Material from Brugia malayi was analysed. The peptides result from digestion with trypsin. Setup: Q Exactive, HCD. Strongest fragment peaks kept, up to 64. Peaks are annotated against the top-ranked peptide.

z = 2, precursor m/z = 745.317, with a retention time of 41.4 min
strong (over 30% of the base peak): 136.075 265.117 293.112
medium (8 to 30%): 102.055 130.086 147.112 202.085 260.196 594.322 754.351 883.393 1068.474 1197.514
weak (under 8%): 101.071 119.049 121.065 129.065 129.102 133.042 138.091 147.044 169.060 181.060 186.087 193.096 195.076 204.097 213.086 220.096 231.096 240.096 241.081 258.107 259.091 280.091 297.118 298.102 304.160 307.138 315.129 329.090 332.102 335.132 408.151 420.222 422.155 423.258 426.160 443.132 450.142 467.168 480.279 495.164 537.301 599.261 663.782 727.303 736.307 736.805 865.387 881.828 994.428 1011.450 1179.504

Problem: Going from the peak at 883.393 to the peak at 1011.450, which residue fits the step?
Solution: A gap of 128.057 fits glutamine (Q), residue mass 128.059.

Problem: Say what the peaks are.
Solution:
y1: 147.11
y2: 260.20
y3: 423.26
y4: 480.28
y5: 537.30
y6: 594.32
y7: 754.35
y8: 883.39
y9: 1011.45
y10: 1068.47
y11: 1197.51
y11^2: 599.26
y12^2: 663.78
b2: 293.11
b3: 422.16
y1-H2O: 129.10
y1-NH3: 130.09
y8-H2O: 865.39
y9-NH3: 994.43
y11-H2O: 1179.50
a2: 265.12
p-H2O^2: 736.31
p-NH3^2: 736.81
int(GQ): 186.09
int(EE-CO): 231.10
int(QE-H2O): 240.10
int(EE-H2O): 241.08
int(QE): 258.11
int(EE): 259.09
int(EGQ-H2O): 297.12
int(EGQ): 315.13
int(C(cam)GGG): 332.10
int(GGGY): 335.13
immonium Q: 101.07
immonium E: 102.06
immonium C(cam): 133.04
immonium Y: 136.08

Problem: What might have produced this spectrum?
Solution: YEEGQEC(cam)GGGYLK
Probability: 99%